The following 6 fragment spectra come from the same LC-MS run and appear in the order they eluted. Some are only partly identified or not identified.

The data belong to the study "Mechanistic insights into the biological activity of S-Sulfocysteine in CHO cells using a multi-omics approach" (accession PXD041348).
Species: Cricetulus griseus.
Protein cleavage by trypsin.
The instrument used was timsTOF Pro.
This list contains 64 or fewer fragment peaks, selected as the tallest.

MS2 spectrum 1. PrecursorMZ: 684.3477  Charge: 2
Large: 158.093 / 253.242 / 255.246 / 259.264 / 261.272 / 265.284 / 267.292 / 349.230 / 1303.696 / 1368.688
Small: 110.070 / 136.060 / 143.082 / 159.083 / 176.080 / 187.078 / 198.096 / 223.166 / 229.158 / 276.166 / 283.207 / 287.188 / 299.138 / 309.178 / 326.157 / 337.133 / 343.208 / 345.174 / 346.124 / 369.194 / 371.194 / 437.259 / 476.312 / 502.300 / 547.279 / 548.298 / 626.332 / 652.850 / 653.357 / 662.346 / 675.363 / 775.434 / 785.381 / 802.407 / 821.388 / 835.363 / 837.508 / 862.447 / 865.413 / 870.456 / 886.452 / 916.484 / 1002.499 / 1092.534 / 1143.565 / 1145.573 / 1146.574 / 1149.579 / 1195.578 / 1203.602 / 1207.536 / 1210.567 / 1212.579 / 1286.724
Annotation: none
ID: no confident match

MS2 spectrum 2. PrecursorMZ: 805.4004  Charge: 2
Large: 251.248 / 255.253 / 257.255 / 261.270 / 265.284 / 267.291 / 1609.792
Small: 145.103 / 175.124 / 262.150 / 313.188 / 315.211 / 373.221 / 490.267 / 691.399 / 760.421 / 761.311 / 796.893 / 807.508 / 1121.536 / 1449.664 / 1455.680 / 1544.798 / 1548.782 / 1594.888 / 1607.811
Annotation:
262.150  y2 +SR
490.267  y4 +VE
760.421  b4
796.893  precursor-NH3++
1609.792  precursor
ID: (tmtpro)-NLNNNMDVESR - 80%

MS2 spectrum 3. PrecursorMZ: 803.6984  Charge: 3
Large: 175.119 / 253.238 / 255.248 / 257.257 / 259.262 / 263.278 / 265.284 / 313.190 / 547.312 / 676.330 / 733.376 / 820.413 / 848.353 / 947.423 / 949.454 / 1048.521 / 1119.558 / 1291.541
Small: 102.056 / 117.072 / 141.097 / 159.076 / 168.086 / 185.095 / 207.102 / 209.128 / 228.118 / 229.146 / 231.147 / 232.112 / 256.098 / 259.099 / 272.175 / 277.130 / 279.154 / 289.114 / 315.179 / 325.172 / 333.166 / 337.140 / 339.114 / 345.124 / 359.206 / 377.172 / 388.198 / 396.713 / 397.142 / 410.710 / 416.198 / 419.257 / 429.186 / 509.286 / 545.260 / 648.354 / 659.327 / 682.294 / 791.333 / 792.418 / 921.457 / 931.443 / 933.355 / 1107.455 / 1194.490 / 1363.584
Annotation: none
ID: no confident match

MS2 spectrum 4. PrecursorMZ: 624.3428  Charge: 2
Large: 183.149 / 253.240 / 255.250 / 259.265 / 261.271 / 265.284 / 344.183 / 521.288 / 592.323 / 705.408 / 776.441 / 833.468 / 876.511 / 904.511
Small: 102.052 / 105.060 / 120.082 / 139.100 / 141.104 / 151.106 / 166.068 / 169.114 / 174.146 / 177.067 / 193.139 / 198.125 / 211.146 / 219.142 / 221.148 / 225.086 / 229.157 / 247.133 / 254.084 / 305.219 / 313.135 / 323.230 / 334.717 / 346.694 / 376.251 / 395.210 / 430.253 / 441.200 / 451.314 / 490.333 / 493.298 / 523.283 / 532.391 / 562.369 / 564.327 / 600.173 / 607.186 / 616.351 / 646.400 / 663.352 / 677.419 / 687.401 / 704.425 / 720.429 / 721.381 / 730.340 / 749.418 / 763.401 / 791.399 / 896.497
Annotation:
247.133  y2 +LD
344.183  y3 +P
521.288  b2 +(tmtpro)-SE
592.323  b3 +A
705.408  b4 +L
776.441  b5 +A
833.468  b6 +G
904.511  b7 +A
687.401  b4-H2O
493.298  a2
564.327  a3
677.419  a4
876.511  a7
183.149  PL-CO internal
211.146  PL internal
ID: (tmtpro)-SEALAGAPLD - 99%
PTMs: a TMTpro tag on the N-terminus
Calculated mass: 1246.6730 Da
Share of listed intensity explained: 48%
Cleavage: one end was not made by the enzyme
Stretches of unproven order: S1-E2, L9-D10

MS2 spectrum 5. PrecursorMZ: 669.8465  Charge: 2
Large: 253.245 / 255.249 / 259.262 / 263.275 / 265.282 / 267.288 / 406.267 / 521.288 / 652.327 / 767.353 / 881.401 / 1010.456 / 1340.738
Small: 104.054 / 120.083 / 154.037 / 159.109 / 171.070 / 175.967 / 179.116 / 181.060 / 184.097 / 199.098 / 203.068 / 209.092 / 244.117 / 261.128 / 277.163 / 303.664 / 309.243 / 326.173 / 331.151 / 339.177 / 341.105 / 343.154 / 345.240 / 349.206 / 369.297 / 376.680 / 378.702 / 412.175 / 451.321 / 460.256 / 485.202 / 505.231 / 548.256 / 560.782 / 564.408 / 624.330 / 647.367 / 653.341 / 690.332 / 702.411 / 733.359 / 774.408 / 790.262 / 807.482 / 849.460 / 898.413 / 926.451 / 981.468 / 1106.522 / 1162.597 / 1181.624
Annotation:
406.267  b1 +(tmtpro)-T
521.288  b2 +D
652.327  b3 +M
767.353  b4 +D
881.401  b5 +N
624.330  a3
104.054  imm(M)
ID: (tmtpro)-TDMDNQIVV - 95%
PTMs: a TMTpro tag on the N-terminus
Calculated mass: 1337.6822 Da
Share of listed intensity explained: 22%
Taxon: Cricetulus griseus
Cleavage: one end was not made by the enzyme
Stretches of unproven order: Q6-V9

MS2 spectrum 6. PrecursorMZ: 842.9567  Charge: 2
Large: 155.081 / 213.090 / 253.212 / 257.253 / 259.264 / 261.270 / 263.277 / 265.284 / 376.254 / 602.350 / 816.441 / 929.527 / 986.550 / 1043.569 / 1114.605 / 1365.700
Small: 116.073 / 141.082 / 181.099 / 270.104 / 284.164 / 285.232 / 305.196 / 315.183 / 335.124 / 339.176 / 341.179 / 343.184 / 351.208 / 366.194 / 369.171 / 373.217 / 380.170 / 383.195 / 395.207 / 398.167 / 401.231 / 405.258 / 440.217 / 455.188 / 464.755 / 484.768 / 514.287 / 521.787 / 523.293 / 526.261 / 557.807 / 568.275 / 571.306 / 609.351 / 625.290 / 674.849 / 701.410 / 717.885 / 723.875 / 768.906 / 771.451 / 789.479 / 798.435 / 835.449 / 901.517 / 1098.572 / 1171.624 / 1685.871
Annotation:
514.287  y5
571.306  y6 +G
376.254  b1 +(tmtpro)-A
602.350  b3 +PE
701.410  b4 +V
816.441  b5 +D
929.527  b6 +I
986.550  b7 +G
1043.569  b8 +G
1114.605  b9 +A
1171.624  b10 +G
798.435  b5-H2O
1365.700  b12-H2O
383.195  PDVA internal
ID: (tmtpro)-APEVDIGGAGPDVAL - 99%
PTMs: a TMTpro tag on the N-terminus
Calculated mass: 1683.9004 Da
Share of listed intensity explained: 39%
Cleavage: one end was not made by the enzyme
Stretches of unproven order: P2-E3, P11-L15